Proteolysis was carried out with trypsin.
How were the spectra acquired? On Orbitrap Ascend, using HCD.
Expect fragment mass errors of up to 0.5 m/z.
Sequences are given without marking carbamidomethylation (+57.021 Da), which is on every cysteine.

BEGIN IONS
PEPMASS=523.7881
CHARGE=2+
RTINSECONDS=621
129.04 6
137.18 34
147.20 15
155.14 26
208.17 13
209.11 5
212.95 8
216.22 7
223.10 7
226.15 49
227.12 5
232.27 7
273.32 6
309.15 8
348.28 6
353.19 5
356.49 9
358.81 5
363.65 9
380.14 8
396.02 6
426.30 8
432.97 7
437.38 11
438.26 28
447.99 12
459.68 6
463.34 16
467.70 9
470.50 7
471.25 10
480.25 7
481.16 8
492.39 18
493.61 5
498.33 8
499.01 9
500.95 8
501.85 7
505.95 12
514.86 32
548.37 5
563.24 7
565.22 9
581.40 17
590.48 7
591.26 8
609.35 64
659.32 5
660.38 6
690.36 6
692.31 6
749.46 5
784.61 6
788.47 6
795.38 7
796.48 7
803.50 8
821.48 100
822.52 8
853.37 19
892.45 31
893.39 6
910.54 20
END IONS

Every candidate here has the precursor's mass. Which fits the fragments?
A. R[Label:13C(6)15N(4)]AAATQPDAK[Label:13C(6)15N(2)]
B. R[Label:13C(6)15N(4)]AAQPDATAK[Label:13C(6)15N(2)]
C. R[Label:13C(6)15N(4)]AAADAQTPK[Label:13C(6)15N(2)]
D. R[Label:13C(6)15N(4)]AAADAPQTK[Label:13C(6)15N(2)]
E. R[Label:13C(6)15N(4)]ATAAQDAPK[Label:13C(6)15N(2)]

A = R[Label:13C(6)15N(4)]AAATQPDAK[Label:13C(6)15N(2)]. How many b and y ions does each candidate match? 9 for A, 6 for B, 7 for C, 6 for D and 6 for E.

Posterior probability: 0.99
Peak assignments: 137.18 y1-H2O; 155.14 y1; 208.17 y2-H2O; 226.15 y2; 309.15 b3; 380.14 b4; 438.26 y4; 463.34 b5-H2O; 481.16 b5; 514.86 parent-H2O 2+; 548.37 y5-H2O; 581.40 a6; 591.26 b6-H2O; 609.35 b6; 803.50 b8-H2O; 821.48 b8; 822.52 b8 isotope; 892.45 b9; 893.39 b9 isotope